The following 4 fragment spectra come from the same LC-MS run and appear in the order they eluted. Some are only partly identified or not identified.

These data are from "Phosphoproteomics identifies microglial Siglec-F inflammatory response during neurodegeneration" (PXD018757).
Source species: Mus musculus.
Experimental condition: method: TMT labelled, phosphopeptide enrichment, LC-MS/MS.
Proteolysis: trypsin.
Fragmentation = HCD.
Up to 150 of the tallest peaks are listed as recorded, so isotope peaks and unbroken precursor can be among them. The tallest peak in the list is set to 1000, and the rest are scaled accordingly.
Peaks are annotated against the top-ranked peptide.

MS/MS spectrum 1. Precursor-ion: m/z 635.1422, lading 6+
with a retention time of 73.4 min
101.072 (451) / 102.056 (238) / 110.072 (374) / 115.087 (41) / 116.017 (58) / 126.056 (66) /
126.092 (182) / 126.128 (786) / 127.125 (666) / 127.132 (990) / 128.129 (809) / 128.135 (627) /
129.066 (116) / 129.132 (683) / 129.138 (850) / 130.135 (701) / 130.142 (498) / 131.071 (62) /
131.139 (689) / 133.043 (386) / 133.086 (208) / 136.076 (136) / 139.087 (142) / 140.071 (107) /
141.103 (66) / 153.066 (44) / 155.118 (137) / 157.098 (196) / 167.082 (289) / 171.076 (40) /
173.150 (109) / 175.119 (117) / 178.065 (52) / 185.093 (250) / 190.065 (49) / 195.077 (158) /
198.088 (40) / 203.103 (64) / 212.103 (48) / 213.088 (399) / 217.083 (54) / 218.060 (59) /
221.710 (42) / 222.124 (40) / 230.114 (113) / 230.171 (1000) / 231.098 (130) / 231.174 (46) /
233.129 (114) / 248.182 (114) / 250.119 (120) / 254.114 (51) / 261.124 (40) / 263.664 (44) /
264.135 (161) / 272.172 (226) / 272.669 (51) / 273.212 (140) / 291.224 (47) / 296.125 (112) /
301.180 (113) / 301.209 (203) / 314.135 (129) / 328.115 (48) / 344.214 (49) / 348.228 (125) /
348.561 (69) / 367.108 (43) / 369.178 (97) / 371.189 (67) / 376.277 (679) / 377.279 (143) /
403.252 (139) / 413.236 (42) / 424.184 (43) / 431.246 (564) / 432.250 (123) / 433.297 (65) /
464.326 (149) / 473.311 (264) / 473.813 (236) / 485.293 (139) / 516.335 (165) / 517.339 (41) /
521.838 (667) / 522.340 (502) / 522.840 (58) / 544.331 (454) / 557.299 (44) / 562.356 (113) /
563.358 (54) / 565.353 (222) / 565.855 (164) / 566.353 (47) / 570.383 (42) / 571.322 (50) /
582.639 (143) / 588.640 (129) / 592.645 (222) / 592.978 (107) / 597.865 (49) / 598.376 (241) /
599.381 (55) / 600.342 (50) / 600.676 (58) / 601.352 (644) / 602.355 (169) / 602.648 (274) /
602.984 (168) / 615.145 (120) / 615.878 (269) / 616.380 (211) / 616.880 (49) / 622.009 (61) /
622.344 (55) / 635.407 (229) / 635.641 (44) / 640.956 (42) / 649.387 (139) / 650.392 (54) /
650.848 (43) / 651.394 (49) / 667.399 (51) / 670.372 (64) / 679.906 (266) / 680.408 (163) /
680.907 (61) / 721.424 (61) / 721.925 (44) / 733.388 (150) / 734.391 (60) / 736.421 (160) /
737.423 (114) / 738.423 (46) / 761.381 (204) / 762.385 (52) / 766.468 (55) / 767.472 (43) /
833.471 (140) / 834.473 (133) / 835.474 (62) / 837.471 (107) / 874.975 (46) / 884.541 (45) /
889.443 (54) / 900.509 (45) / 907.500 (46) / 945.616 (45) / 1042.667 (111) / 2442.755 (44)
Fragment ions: y1 at 376.277, y4 at 945.616, y4^2 at 473.311, y5 at 1042.667, y5^2 at 521.838, y5^3 at 348.228, y6^2 at 565.353, y7^2 at 615.878, y9^2 at 679.906, b2 at 344.214, b3 at 431.246, b4 at 544.331, b5 at 601.352, b6 at 761.381, b7 at 889.443, y12-NH3^2 at 874.975, b3-H2O at 413.236, a3 at 403.252, a4 at 516.335, a6 at 733.388, GAT-H2O internal at 212.103, GAT internal at 230.114, TDP-H2O internal at 296.125, TDP internal at 314.135, DPD internal at 328.115, PPK(tmt)D internal at 667.399, imm. Q at 101.072, imm. E at 102.056, imm. C(cam) at 133.043, imm. Y at 136.076, cleaved tag at 230.171, reporter ion at 126.128, reporter ion at 127.125, reporter ion at 127.132, reporter ion at 128.129, reporter ion at 128.135, reporter ion at 129.132, reporter ion at 129.138, reporter ion at 130.135, reporter ion at 130.142, reporter ion at 131.139, cleaved tag isotope at 231.174, y5^3 isotope at 348.561, y1 isotope at 377.279, b3 isotope at 432.250, y4^2 isotope at 473.813, a4 isotope at 517.339, y5^2 isotope at 522.340, y5^2 2nd isotope at 522.840, y6^2 isotope at 565.855, y6^2 2nd isotope at 566.353, b5 isotope at 602.355, y7^2 isotope at 616.380, y7^2 2nd isotope at 616.880, y9^2 isotope at 680.408, y9^2 2nd isotope at 680.907, a6 isotope at 734.391, b6 isotope at 762.385
Candidates, best first:
1. (tmt)-GGSLGC(cam)QTETDPDTQS(ph)PPYM(ox)GATSPPK(tmt)DK(tmt), probability 0.35
2. (tmt)-GGSLGC(cam)QT(ph)ETDPDTQSPPYM(ox)GATSPPK(tmt)DK(tmt), probability 0.25
3. (tmt)-GGSLGC(cam)QTETDPDTQSPPY(ph)M(ox)GATSPPK(tmt)DK(tmt), probability 0.15
4. (tmt)-GGSLGC(cam)QTET(ph)DPDTQSPPYM(ox)GATSPPK(tmt)DK(tmt), probability 0.10

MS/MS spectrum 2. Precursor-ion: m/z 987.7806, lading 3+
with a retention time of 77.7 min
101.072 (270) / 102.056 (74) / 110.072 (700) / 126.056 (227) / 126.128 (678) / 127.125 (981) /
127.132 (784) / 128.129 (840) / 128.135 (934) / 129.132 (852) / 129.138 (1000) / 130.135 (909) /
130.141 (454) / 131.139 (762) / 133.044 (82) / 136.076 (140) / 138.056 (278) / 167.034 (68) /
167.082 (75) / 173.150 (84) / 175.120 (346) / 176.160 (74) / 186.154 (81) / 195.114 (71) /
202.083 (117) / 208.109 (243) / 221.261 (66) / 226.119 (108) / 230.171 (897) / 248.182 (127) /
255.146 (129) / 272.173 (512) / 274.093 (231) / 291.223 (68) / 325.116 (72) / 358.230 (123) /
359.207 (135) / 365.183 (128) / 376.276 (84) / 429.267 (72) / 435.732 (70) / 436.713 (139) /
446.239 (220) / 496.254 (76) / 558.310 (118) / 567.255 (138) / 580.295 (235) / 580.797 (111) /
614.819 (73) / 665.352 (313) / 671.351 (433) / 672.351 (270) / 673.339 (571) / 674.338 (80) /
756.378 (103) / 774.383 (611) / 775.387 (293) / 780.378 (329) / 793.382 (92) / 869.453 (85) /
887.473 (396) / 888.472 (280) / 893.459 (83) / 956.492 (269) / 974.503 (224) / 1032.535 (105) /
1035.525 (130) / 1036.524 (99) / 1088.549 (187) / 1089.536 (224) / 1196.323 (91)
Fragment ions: y1 at 175.120, y2 at 272.173, y3 at 359.207, y4 at 446.239, y6 at 671.351, y10^2 at 567.255, b1 at 358.230, b2 at 429.267, b3 at 558.310, b4 at 673.339, b5 at 774.383, b6 at 887.473, b7 at 974.503, b8 at 1088.549, y2-NH3 at 255.146, y10-H3PO4 at 1035.525, b5-H2O at 756.378, b6-H2O at 869.453, b7-H2O at 956.492, PP internal at 195.114, SN internal at 202.083, PQ internal at 226.119, imm. Q at 101.072, imm. E at 102.056, cleaved tag at 230.171, reporter ion at 126.128, reporter ion at 127.125, reporter ion at 127.132, reporter ion at 128.129, reporter ion at 128.135, reporter ion at 129.132, reporter ion at 129.138, reporter ion at 130.135, reporter ion at 130.141, reporter ion at 131.139, y6 isotope at 672.351, b4 isotope at 674.338, b5 isotope at 775.387, b6 isotope at 888.472, y10-H3PO4 isotope at 1036.524
Candidates, best first:
1. (tmt)-QAEDTISNASSQLSS(ph)PPTS(ph)PQSSPR, probability 0.60
2. (tmt)-QAEDTISNASSQLS(ph)SPPTS(ph)PQSSPR, probability 0.15
3. (tmt)-QAEDTISNASS(ph)QLSSPPTS(ph)PQSSPR, probability 0.10
4. (tmt)-QAEDTISNAS(ph)SQLSSPPTS(ph)PQSSPR, probability 0.05

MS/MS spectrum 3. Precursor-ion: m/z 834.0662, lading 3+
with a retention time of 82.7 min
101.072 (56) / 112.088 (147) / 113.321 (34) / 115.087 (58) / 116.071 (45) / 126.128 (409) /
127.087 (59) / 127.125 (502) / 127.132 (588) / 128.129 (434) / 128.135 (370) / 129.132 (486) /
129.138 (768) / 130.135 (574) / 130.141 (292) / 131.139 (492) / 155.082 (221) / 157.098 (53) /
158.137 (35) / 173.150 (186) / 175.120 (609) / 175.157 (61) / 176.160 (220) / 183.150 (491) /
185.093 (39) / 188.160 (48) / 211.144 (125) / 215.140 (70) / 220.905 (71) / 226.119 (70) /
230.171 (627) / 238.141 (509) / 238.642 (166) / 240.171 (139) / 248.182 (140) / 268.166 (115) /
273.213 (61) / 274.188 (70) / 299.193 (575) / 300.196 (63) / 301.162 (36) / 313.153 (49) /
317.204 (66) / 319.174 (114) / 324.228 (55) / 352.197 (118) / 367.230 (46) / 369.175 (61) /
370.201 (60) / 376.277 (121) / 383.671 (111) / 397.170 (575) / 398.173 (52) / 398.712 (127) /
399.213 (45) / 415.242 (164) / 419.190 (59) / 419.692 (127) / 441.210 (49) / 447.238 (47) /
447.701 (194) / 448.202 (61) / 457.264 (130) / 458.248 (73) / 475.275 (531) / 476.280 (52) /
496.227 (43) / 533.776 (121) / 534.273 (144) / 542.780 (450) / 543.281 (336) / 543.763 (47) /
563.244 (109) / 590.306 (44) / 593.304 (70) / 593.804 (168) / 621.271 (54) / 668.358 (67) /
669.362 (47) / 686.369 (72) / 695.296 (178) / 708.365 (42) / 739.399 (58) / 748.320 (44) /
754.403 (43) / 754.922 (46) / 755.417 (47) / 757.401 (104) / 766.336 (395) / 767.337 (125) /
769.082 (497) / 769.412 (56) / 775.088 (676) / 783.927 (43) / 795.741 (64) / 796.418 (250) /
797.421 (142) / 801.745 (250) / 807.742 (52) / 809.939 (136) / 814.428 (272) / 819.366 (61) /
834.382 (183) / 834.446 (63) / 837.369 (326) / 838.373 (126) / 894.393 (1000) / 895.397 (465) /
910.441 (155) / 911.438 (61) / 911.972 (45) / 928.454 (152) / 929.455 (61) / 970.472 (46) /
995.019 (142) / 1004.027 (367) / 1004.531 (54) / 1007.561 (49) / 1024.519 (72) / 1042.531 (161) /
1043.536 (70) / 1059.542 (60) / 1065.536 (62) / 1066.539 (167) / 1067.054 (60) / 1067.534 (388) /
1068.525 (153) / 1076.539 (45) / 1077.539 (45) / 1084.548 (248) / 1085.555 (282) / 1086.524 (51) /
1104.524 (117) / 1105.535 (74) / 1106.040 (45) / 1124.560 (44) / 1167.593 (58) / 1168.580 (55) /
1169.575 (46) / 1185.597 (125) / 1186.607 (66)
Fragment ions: y1 at 175.120, y4 at 475.275, y4^2 at 238.141, y5 at 590.306, y6^2 at 352.197, b1 at 397.170, b5 at 695.296, b6 at 766.336, b7 at 837.369, b8 at 894.393, b10 at 1104.524, y4-H2O at 457.264, y4-NH3 at 458.248, y10-H3PO4 at 1084.548, y10-H3PO4^2 at 542.780, y11-H3PO4 at 1185.597, y11-H3PO4^2 at 593.304, y14-H3PO4^2 at 754.922, b3-H2O at 563.244, b6-H3PO4 at 668.358, b6-H2O at 748.320, b7-H3PO4 at 739.399, b7-H2O at 819.366, b8-H3PO4 at 796.418, b10-H2O at 1086.524, a1 at 369.175, a10 at 1076.539, AGP internal at 226.119, GPL internal at 268.166, GSR internal at 301.162, PSQ internal at 313.153, PLL internal at 324.228, PSGGAA internal at 441.210, imm. Q at 101.072, imm. R-NH3 at 112.088, cleaved tag at 230.171, reporter ion at 126.128, reporter ion at 127.125, reporter ion at 127.132, reporter ion at 128.129, reporter ion at 128.135, reporter ion at 129.132, reporter ion at 129.138, reporter ion at 130.135, reporter ion at 130.141, reporter ion at 131.139, y4^2 isotope at 238.642, b1 isotope at 398.173, y4 isotope at 476.280, y10-H3PO4^2 isotope at 543.281, b6-H3PO4 isotope at 669.362, y14-H3PO4^2 isotope at 755.417, b6 isotope at 767.337, b8-H3PO4 isotope at 797.421, b7 isotope at 838.373, b8 isotope at 895.397, a10 isotope at 1077.539, y10-H3PO4 isotope at 1085.555, b10 isotope at 1105.535, y11-H3PO4 isotope at 1186.607
Candidates, best first:
1. (tmt)-S(ph)PSGGAAGPLLTPSQS(ph)LDGSRR, probability 0.50
2. (tmt)-S(ph)PSGGAAGPLLTPS(ph)QSLDGSRR, probability 0.40

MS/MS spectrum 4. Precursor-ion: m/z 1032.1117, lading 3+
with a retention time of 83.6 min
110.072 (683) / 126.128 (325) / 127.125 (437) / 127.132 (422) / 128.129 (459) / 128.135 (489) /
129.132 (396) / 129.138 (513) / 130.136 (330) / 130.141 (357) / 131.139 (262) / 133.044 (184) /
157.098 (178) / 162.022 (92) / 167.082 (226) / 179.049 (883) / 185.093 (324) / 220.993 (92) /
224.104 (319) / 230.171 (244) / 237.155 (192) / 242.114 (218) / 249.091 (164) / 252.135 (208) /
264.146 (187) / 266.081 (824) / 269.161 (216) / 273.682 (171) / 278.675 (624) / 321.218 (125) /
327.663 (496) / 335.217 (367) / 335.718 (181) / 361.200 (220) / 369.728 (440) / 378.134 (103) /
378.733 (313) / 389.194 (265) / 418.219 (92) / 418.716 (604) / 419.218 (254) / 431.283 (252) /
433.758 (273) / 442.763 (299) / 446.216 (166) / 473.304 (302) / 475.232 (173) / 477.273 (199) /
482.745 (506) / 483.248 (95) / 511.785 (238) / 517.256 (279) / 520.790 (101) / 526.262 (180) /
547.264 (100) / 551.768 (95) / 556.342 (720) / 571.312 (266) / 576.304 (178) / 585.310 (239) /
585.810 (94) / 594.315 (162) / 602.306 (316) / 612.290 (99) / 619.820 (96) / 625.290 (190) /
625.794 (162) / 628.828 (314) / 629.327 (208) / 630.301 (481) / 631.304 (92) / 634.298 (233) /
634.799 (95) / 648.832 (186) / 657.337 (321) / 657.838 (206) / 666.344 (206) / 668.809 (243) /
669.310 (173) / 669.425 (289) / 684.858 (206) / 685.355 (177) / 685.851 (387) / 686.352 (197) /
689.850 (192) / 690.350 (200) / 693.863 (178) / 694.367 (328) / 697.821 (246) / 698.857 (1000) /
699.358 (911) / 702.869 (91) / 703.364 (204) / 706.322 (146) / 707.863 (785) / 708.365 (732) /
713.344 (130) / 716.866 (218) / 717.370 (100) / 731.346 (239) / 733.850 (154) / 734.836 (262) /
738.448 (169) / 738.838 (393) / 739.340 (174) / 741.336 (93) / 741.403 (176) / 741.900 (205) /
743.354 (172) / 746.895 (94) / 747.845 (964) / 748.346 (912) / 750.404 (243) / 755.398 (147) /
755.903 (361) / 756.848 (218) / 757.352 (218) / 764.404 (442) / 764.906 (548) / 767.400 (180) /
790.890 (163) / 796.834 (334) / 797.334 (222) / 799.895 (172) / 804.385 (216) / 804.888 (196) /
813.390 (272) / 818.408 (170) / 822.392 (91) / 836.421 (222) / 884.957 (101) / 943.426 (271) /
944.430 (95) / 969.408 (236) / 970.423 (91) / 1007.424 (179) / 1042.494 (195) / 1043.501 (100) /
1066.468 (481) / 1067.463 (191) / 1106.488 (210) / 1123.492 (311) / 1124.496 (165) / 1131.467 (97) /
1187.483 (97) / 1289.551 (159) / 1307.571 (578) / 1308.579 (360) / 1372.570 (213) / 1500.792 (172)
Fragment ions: y1 at 179.049, y2 at 266.081, y11 at 1187.483, b2 at 473.304, b2^2 at 237.155, b3^2 at 327.663, b4 at 767.400, y9-CH4SO at 969.408, y10-CH4SO at 1066.468, y11-CH4SO at 1123.492, y13-CH4SO at 1307.571, b3-H3PO4 at 556.342, b3-H3PO4^2 at 278.675, b4-H3PO4 at 669.425, b4-H3PO4^2 at 335.217, b5-H3PO4 at 836.421, b5-H3PO4^2 at 418.716, b6-H3PO4^2 at 482.745, b7-H3PO4^2 at 526.262, b9-H3PO4^2 at 634.298, b11-H3PO4^2 at 706.322, b12-H3PO4^2 at 756.848, b12-H2O^2 at 796.834, b13-H3PO4^2 at 813.390, PSG-H2O internal at 224.104, PSG internal at 242.114, GPP internal at 252.135, TM(ox)E internal at 378.134, PPGH internal at 389.194, imm. H at 110.072, imm. C(cam) at 133.044, cleaved tag at 230.171, reporter ion at 126.128, reporter ion at 127.125, reporter ion at 127.132, reporter ion at 128.129, reporter ion at 128.135, reporter ion at 129.132, reporter ion at 129.138, reporter ion at 130.136, reporter ion at 130.141, reporter ion at 131.139, b4-H3PO4^2 isotope at 335.718, b5-H3PO4^2 isotope at 419.218, b6-H3PO4^2 isotope at 483.248, b9-H3PO4^2 isotope at 634.799, b12-H3PO4^2 isotope at 757.352, b12-H2O^2 isotope at 797.334, y10-CH4SO isotope at 1067.463, y11-CH4SO isotope at 1124.496, y13-CH4SO isotope at 1308.579
Candidates, best first:
1. (tmt)-SRT(ph)LS(ph)QSSESGTLPSGPPGHTM(ox)EVSC(cam), probability 0.80
2. (tmt)-S(ph)RTLS(ph)QSSESGTLPSGPPGHTM(ox)EVSC(cam), probability 0.05